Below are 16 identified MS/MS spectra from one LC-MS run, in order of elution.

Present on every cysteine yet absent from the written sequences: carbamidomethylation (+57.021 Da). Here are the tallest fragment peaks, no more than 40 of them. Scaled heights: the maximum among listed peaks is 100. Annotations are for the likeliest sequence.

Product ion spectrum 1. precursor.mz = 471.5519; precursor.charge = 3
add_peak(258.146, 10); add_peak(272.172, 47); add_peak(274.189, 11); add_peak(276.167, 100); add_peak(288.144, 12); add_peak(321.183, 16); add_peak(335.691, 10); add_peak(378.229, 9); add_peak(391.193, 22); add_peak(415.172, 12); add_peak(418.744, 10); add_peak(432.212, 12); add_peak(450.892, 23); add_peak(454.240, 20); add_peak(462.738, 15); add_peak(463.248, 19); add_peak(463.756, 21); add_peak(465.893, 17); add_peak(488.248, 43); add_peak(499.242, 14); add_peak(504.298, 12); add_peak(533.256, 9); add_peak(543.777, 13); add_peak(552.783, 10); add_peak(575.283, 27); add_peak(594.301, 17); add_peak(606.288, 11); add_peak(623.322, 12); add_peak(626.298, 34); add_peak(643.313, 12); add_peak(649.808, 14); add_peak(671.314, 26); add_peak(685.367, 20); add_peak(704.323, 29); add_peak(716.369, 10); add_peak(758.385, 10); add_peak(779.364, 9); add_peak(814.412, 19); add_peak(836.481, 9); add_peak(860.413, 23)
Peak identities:
- y2, 276.167
- y5++, 288.144
- y3, 391.193
- y4, 488.248
- y9++, 499.242
- y5, 575.283
- y11++, 606.288
- y12++, 649.808
- y6, 704.323
- y8, 860.413
Best candidate: NSVDHGVESPDTR - 99%
Error: +0.8 ppm; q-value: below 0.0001

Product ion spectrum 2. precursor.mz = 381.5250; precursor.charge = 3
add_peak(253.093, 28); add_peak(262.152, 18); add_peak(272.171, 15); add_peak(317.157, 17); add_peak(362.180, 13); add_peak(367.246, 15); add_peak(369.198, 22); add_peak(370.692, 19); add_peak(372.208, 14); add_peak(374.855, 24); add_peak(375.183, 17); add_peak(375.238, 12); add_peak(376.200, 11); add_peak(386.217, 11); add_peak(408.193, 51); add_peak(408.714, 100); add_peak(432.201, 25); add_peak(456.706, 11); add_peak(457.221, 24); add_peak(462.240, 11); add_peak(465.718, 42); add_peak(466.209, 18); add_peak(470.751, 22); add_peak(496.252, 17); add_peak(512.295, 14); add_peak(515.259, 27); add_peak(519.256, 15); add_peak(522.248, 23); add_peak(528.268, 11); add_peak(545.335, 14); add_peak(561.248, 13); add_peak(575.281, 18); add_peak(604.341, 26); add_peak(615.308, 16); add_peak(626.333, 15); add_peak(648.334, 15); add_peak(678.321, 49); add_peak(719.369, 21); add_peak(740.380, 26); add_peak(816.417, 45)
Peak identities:
- y2, 262.152
- y6-NH3++, 362.180
- y6++, 370.692
- y3, 375.238
- b8-H2O++, 432.201
- y8-NH3++, 462.240
- y8++, 470.751
- y4, 512.295
- y9-H2O++, 519.256
- y9++, 528.268
- y5, 626.333
- y6, 740.380
Best candidate: SDSLNNHLSR - 90%
Error: +4.9 ppm; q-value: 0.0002; Protein's organism: Myxococcus xanthus

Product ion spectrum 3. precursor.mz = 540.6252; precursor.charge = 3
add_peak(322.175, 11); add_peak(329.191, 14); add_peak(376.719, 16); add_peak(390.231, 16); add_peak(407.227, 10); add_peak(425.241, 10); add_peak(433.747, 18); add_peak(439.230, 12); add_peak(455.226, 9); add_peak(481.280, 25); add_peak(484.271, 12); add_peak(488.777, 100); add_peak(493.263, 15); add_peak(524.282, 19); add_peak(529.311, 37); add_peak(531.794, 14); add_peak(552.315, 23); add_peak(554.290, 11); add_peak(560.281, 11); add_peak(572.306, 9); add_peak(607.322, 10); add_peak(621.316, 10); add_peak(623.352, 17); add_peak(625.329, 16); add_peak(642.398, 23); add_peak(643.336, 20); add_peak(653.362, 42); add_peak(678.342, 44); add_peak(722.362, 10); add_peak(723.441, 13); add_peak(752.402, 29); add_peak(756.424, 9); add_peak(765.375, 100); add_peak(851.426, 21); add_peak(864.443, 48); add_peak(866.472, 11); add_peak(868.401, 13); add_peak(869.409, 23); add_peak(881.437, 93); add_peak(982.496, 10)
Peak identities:
- b6-H2O, 455.226
- y5, 493.263
- b7-H2O, 554.290
- b7, 572.306
- y6, 621.316
- b8-H2O, 625.329
- b8, 643.336
- y7, 678.342
- b9, 756.424
- y8, 765.375
- y9, 864.443
Best candidate: VGASASVAIVSGQTSSAK - 90%
Error: +0.7 ppm; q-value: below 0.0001; Protein's organism: Myxococcus xanthus
Likely interfering peptide: LTSHISIPGR (2+, m/z 540.81): y3 329.191, b4 439.230, y5 529.311, b5 552.315, y6 642.398

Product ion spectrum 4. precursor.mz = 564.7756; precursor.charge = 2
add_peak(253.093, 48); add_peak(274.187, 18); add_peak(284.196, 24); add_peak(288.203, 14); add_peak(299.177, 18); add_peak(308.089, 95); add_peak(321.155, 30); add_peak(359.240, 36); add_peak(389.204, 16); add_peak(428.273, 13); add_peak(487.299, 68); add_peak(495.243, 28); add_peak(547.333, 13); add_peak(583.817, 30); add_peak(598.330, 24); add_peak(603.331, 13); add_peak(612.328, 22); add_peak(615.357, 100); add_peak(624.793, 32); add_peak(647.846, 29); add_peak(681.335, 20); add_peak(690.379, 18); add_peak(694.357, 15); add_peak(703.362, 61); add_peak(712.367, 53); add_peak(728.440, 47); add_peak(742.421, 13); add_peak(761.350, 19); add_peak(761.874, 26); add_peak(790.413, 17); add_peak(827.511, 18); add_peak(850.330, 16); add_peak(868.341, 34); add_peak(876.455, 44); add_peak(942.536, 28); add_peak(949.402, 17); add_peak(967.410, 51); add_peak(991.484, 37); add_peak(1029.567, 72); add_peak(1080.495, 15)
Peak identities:
- b2, 253.093
- y2, 274.187
- y6, 690.379
- y7, 876.455
- y8, 991.484
Best candidate: HDWSLSEVR - 90%
Error: +0.6 ppm; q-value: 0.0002; Protein's organism: Myxococcus xanthus

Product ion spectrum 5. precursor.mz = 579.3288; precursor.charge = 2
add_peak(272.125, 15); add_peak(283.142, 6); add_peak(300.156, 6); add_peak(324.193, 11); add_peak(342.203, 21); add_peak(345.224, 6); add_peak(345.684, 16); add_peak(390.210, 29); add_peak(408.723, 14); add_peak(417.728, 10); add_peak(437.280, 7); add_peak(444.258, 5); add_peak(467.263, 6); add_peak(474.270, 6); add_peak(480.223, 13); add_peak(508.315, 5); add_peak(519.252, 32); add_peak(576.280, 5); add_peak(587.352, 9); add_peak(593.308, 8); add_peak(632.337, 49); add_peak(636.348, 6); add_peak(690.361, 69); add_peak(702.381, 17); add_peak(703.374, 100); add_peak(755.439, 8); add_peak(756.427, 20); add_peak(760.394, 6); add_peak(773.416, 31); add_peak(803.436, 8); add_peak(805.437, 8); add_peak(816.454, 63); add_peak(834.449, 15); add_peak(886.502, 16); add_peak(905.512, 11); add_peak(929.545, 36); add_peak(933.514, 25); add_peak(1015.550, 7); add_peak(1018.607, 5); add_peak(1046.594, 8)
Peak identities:
- int LEG, 300.156
- b3-H2O, 324.193
- b3, 342.203
- y4, 390.210
- b4-H2O, 437.280
- b5-H2O, 508.315
- y5, 519.252
- y6, 632.337
- y7, 703.374
- y8, 816.454
- y9, 929.545
Best candidate: EVLLALEGSAR - 99%
Error: -1.8 ppm; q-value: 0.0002; Protein's organism: Myxococcus xanthus

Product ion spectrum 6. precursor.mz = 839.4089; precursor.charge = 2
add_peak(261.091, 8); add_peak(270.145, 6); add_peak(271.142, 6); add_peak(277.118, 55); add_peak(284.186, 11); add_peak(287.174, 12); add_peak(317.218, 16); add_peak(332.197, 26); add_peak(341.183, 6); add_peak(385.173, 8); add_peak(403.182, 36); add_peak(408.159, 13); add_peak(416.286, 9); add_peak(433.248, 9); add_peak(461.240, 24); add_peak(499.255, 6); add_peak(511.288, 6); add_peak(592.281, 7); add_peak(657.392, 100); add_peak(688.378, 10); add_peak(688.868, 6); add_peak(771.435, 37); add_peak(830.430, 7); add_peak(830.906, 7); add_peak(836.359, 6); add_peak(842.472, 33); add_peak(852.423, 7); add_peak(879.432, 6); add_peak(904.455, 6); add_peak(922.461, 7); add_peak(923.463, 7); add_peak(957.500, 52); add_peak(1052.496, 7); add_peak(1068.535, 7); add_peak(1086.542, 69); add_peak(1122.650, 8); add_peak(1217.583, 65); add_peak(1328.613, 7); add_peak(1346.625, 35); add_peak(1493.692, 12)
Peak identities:
- int EM, 261.091
- int FE, 277.118
- y3, 317.218
- b3, 332.197
- int PGSV, 341.183
- int FEM, 408.159
- y4, 416.286
- b4, 461.240
- int PGSVVA, 511.288
- b5, 592.281
- y7, 657.392
- y8, 771.435
- y9, 842.472
- y10, 957.500
- y11-H2O, 1068.535
- y11, 1086.542
- y12, 1217.583
- y13-H2O, 1328.613
- y13, 1346.625
- y14, 1493.692
Best candidate: ALFEMEDANPGSVVAK - 99%
Error: -2.8 ppm; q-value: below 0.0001

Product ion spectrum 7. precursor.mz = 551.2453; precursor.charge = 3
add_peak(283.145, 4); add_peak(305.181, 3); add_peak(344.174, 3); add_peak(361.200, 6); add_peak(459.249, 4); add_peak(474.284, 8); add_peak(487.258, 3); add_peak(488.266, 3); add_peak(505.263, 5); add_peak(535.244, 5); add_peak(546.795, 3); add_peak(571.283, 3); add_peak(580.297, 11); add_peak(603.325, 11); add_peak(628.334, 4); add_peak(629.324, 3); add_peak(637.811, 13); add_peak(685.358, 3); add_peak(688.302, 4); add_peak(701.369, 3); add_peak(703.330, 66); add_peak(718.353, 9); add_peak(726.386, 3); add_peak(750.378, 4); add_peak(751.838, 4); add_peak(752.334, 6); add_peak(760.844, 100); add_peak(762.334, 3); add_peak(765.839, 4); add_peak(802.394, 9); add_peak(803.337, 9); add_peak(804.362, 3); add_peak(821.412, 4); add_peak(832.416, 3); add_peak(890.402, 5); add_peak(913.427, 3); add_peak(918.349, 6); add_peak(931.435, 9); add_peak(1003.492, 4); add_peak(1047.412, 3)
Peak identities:
- y2-NH3, 344.174
- y2, 361.200
- y3, 474.284
- y9++, 580.297
- y4, 603.325
- y10++, 637.811
- y11++, 703.330
- y5, 718.353
- y12-H2O++, 751.838
- y12-NH3++, 752.334
- y12++, 760.844
- b6, 762.334
- y7, 890.402
- y8, 1003.492
Best candidate: MDMDRLGDDELWR - 99%
Error: +0.6 ppm; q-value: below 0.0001
Likely interfering peptide: RTVYTEAMEIFHR (3+, m/z 551.61): y3 459.249, b6 750.378, b7 821.412, y6 832.416

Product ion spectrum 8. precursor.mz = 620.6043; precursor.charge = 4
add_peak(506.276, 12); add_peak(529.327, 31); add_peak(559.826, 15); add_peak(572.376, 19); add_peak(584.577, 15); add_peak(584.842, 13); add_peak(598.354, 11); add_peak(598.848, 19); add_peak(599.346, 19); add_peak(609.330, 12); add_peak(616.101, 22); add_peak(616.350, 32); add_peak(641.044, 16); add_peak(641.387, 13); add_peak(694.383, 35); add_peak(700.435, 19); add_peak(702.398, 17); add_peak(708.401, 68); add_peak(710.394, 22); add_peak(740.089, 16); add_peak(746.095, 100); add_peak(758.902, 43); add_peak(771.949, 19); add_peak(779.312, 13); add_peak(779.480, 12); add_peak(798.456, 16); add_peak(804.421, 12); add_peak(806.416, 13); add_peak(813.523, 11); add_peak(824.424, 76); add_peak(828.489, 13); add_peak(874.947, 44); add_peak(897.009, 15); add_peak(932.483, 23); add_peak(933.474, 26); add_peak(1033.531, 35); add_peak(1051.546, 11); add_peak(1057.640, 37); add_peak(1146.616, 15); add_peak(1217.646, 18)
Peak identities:
- y9++, 529.327
- y19++++, 559.826
- y5, 572.376
- y15+++, 598.354
- y21++++, 598.848
- p-H2O++++, 616.101
- p-NH3++++, 616.350
- y16+++, 641.044
- y6, 700.435
- y18+++, 708.401
- b20+++, 746.095
- y13++, 771.949
- b8-H2O, 806.416
- y7, 813.523
- b8, 824.424
- y14++, 828.489
- y15++, 897.009
- y9, 1057.640
Best candidate: SGVLSDKHLEEVKPFLQSIKPK - 90%
Error: +1.4 ppm; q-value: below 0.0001
Likely interfering peptide: LTMEGLALTGAWVDKEK (3+, m/z 621.33): y6 804.421, y8 932.483, y9 1033.531, y10 1146.616, y11 1217.646

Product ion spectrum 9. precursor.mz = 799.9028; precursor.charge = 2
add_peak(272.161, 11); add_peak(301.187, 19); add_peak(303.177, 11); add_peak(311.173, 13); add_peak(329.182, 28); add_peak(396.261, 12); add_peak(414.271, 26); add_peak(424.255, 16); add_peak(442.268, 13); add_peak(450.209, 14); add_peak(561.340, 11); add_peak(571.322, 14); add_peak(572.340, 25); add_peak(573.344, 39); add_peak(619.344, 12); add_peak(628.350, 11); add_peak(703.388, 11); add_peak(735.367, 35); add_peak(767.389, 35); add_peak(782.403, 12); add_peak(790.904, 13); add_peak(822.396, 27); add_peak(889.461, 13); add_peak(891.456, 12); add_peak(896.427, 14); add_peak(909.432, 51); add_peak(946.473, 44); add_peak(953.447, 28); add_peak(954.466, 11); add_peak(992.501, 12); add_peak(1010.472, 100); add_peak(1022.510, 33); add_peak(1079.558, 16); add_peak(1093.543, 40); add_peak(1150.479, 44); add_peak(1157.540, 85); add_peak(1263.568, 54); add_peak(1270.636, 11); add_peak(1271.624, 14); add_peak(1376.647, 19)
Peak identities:
- b3, 272.161
- a4, 301.187
- y2, 303.177
- b4-H2O, 311.173
- b4, 329.182
- a5, 414.271
- b5-H2O, 424.255
- b5, 442.268
- y3, 450.209
- b6-H2O, 571.322
- b7-H2O, 628.350
- b8, 703.388
- y6, 767.389
- p-H2O++, 790.904
- y7, 896.427
- y9-CH4SO, 946.473
- y8, 953.447
- y9, 1010.472
- y10-CH4SO, 1093.543
- y10, 1157.540
- y11, 1270.636
Best candidate: LGTGLFGGEGFIM(+15.99)QR - 99%
Error: -0.8 ppm; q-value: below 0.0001

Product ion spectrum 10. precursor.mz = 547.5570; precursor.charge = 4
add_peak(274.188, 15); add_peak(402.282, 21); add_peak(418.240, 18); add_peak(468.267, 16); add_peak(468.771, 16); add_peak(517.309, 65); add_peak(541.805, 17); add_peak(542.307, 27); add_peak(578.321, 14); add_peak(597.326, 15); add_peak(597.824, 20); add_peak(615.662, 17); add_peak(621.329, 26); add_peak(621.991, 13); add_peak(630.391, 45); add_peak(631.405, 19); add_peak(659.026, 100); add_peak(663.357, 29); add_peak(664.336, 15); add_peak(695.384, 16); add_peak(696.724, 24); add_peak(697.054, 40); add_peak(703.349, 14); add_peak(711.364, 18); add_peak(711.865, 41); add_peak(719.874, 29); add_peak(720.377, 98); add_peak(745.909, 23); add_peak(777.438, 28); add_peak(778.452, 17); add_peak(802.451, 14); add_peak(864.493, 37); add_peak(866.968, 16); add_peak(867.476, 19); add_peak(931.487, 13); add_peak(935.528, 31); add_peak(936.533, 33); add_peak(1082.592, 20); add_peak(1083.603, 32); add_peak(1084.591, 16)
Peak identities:
- y4, 418.240
- y5, 517.309
- y15+++, 578.321
- y16+++, 621.329
- y6, 630.391
- y17+++, 659.026
- y12++, 695.384
- y18+++, 696.724
- y18+++ M+1, 697.054
- y13++, 745.909
- y14++, 802.451
- y15++, 866.968
- y15++ M+1, 867.476
- y16++, 931.487
Best candidate: VLLEELTKEHEVHIVVSGR - 99%
Error: -3.2 ppm; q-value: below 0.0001

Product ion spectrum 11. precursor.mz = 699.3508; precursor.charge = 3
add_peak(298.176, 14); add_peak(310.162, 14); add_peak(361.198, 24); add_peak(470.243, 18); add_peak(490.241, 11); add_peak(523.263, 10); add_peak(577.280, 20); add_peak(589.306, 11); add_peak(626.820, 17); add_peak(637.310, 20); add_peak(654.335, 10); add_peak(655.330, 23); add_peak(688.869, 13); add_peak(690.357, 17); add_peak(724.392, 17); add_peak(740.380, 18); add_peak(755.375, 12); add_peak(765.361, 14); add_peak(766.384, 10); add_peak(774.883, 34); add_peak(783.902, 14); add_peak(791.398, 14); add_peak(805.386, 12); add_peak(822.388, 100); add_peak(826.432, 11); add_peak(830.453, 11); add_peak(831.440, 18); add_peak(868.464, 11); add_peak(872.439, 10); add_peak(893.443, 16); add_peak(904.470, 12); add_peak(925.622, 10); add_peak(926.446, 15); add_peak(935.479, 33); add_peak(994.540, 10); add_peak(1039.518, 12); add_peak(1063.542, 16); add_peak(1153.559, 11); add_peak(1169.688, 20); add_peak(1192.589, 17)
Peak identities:
- b3-H2O, 298.176
- y2, 361.198
- y3, 490.241
- y8-H2O++, 523.263
- y4, 637.310
- b7, 690.357
- y5, 765.361
- b8, 791.398
- y13-NH3++, 805.386
- y6, 822.388
- b9, 904.470
- y7, 935.479
- y8, 1063.542
- y9, 1192.589
Best candidate: ITTPGGYTIEQLGQFEWR - 99%
Error: -3.3 ppm; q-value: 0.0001

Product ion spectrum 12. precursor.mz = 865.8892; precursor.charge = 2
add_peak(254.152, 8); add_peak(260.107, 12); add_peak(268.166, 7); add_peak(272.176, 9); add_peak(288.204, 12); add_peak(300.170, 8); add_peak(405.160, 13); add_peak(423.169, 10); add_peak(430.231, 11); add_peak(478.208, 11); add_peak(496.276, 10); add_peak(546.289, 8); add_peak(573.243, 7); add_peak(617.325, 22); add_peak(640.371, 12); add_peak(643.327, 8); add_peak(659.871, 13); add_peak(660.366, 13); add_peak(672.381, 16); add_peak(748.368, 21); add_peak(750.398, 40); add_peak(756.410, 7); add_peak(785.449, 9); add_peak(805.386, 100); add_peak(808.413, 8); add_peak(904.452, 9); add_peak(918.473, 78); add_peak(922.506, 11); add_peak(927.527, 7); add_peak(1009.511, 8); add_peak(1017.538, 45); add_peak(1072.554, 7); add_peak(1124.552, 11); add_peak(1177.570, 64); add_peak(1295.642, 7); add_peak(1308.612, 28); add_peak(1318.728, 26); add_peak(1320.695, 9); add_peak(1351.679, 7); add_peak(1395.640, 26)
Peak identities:
- int CV, 260.107
- y2, 288.204
- b4-H2O, 405.160
- b4, 423.169
- y4, 546.289
- y5, 617.325
- y6, 748.368
- y7, 805.386
- y8, 918.473
- y9, 1017.538
- y10, 1177.570
- y11, 1308.612
- y12, 1395.640
Best candidate: FGMSMCVLGMAEELR - 99%
Error: -1.2 ppm; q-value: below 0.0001

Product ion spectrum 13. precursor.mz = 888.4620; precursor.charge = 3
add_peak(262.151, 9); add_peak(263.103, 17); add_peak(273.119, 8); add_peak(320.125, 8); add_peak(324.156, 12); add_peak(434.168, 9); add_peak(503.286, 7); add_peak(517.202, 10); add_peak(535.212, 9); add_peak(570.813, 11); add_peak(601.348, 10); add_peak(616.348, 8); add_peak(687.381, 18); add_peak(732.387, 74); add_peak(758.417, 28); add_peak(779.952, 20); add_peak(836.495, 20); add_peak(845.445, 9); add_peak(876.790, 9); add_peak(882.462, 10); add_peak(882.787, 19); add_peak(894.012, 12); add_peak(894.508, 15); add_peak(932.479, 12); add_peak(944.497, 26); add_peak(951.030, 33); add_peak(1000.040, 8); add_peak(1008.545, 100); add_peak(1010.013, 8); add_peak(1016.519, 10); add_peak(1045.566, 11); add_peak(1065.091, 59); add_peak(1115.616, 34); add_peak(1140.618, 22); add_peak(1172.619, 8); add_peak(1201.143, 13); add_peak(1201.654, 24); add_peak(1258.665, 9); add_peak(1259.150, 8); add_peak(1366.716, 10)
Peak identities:
- int PPE, 324.156
- b4, 503.286
- y10++, 570.813
- y5, 616.348
- y6, 687.381
- y13++, 732.387
- y7, 758.417
- p-H2O+++, 882.462
- p-NH3+++, 882.787
- y8, 944.497
- y10, 1140.618
- y12, 1366.716
Best candidate: LFLELGVDEPSPPEPVWAAEIAQR - 90%
Error: -0.0 ppm; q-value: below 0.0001; Protein's organism: Myxococcus xanthus

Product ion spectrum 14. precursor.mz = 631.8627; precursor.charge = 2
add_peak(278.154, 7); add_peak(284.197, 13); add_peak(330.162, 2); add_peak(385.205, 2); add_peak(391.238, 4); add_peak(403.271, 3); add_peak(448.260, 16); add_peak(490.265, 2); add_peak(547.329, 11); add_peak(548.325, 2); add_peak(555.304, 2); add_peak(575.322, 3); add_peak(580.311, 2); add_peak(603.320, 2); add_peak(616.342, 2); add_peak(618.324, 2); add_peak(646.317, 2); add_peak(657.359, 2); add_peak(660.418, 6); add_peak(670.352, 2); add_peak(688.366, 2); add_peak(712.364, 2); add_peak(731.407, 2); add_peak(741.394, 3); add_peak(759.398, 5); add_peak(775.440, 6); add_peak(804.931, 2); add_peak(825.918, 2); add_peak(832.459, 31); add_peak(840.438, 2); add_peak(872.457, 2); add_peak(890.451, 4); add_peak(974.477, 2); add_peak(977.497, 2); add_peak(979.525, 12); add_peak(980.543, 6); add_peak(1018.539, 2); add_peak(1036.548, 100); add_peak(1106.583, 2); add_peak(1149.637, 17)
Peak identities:
- y2, 278.154
- b3, 284.197
- y3, 391.238
- y4, 448.260
- y9++, 490.265
- y5, 547.329
- y11++, 575.322
- b6, 603.320
- y6, 660.418
- y7, 775.440
- y8, 832.459
- y9, 979.525
- y10-H2O, 1018.539
- y10, 1036.548
- y11, 1149.637
Best candidate: ILGFGDIVGLMK - 99%
Error: +0.3 ppm; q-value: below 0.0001; Protein's organism: Myxococcus xanthus

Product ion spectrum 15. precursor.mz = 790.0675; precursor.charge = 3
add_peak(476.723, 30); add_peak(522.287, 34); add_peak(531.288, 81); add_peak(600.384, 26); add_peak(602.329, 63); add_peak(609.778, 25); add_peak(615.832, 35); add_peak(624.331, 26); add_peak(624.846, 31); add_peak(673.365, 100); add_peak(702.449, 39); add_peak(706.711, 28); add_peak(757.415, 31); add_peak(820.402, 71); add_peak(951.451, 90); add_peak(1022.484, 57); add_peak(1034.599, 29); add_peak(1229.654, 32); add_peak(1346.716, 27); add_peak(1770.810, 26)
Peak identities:
- y4, 531.288
- y5, 602.329
- b12++, 624.331
- y6, 673.365
- y7, 820.402
- y8, 951.451
- y9, 1022.484
- b12-H2O, 1229.654
- b13, 1346.716
Best candidate: VSPLDVHAVLESVAMM(+15.99)AANEIR - 90%
Error: -5.1 ppm; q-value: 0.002

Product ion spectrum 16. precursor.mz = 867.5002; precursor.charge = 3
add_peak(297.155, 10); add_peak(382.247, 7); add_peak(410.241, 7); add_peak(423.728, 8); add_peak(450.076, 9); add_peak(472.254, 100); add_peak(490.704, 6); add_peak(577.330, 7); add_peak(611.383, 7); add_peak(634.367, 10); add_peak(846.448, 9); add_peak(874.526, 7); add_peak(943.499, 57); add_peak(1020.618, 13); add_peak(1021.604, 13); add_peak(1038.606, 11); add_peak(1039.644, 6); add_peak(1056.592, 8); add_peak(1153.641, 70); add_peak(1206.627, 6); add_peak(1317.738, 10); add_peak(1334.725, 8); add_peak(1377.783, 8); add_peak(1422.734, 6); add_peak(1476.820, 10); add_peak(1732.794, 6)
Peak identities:
- int PAAG, 297.155
- int PAAGL, 410.241
- y8++, 423.728
- y9++, 472.254
- y11++, 577.330
- b6, 611.383
- y6, 634.367
- y8, 846.448
- y9, 943.499
- b10-H2O, 1020.618
- b10-NH3, 1021.604
- b10, 1038.606
- y10, 1056.592
- y11, 1153.641
- b14-NH3, 1317.738
Best candidate: VEGLVLLNTVPAAGLPLPPDAAGLFR - 90%
Error: +1.9 ppm; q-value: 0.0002

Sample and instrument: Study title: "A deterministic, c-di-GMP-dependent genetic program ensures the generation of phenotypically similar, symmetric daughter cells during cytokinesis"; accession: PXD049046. The analysed material came from Myxococcus xanthus. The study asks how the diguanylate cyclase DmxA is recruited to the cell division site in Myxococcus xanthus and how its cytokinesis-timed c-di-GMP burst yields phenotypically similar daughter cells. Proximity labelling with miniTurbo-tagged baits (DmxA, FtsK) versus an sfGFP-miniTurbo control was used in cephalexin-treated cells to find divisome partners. Cells with biotin 100 µM and cephalexin 35 µg/ml for 4 h; RIPA lysis, streptavidin bead enrichment, on-bead trypsin digest, C18 desalting; nanoLC C18 40 min gradient, Orbitrap Exploris 480, data-dependent acquisition. The proteins were cleaved with trypsin. MS2 spectra: HCD, acquired on Orbitrap Exploris 480.